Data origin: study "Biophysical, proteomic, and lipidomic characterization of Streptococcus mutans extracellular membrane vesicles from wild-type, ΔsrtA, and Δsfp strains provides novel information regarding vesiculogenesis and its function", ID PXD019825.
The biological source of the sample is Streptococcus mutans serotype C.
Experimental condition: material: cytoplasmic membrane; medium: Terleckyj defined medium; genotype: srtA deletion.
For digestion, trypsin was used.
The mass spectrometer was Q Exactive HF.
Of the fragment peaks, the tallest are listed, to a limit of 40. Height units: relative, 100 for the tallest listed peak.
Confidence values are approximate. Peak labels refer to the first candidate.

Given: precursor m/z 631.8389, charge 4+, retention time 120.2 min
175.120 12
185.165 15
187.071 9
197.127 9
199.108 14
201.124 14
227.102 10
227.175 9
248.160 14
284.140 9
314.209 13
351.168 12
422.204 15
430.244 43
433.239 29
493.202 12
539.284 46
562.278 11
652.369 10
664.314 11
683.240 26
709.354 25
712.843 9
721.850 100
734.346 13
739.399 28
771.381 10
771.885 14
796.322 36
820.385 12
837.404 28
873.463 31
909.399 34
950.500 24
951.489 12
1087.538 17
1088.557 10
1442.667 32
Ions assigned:
  248.160 y(2)
  433.239 y(4)
  562.278 y(5)
  709.354 y(6)
  837.404 y(7)
  950.500 y(8)
  1087.538 y(9)
  1442.667 y(12)
  721.850 y(12) 2+
  771.381 y(13) 2+
  187.071 b(2)
  820.385 y(7)-NH3
  664.314 y(11)-H2O 2+
  712.843 y(12)-H2O 2+
  539.284 b(6)-H2O
  652.369 b(7)-H2O
  739.399 b(8)-H2O
  197.127 VP internal
  199.108 PE-CO internal
  201.124 LS internal
  227.102 PE internal
  227.175 IL internal
  314.209 LSI internal
  493.202 PEEH internal
  734.346 PEEHLQ internal
  771.885 y(13) 2+ 13C
Top hit: EGLSAVLSILVPEEHLQFEGQTK
P(correct): 0.90
Mods: none; Formula: C113H182N28O37; Calculated mass: 2523.3221 Da; Precursor error: +1.8 ppm; Share of listed intensity explained: 67%; Cleavages seen: 10 of 22; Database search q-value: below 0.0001; Taxon: Streptococcus mutans; Stretches of unproven order: E1-G2, L3-L10, P12-E14, G20-Q21, T22-K23